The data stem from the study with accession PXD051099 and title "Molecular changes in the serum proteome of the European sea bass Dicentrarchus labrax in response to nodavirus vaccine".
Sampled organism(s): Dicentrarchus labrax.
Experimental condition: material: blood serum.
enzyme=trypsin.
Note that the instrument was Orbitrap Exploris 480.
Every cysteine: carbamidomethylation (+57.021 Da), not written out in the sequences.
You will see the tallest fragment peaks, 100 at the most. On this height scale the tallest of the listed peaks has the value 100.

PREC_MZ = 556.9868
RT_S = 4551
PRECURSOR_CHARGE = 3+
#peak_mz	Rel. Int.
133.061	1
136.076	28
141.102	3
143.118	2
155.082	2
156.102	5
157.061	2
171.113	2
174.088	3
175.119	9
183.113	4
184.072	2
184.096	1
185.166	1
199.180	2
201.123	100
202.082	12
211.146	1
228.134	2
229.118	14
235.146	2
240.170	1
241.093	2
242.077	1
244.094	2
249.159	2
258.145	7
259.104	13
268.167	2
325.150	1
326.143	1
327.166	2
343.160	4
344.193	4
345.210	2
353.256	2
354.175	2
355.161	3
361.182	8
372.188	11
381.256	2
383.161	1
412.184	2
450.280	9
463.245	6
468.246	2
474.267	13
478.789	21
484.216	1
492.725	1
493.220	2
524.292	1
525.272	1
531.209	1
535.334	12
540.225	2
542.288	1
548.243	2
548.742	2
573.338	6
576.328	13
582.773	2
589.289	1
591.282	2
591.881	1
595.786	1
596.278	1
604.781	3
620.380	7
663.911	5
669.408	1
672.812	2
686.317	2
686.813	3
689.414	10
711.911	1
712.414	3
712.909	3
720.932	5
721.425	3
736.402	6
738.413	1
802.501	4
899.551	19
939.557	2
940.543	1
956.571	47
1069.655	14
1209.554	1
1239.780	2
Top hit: DINSGLIGPLIICKR, probability 99%
PTMs: only the fixed ones
Precursor error: -0.4 ppm
Share of listed intensity explained: 70%
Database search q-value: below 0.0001
Source protein: Hephaestin (cp, A0A8C4EIT7)
Position in protein: 192-206
Neutral mass: 1667.939 Da
Order not shown by the fragments: D1-I2, C13-K14
Peaks accounted for:
143.12  int(GL-CO)
155.08  int(GP)
171.11  int(GL)
174.09  int(NS-CO)
175.12  y1
184.07  int(NS-H2O)
201.12  a2
202.08  int(NS)
211.15  int(PL)
228.13  int(IN)
229.12  b2
241.09  int(NSG-H2O)
258.15  int(SGL)
259.10  int(NSG)
268.17  int(IGP)
325.15  b3-H2O
343.16  b3
345.21  y5^2
372.19  int(INSG)
412.18  b4-H2O
450.28  y7^2
463.25  y3
478.79  y8^2
535.33  y9^2
576.33  y4
591.88  y10^2
620.38  y11^2
689.41  y5
711.91  y13-H2O^2
712.41  y13-NH3^2
720.93  y13^2
802.50  y6
899.55  y7
939.56  y8-NH3
956.57  y8
1069.66  y9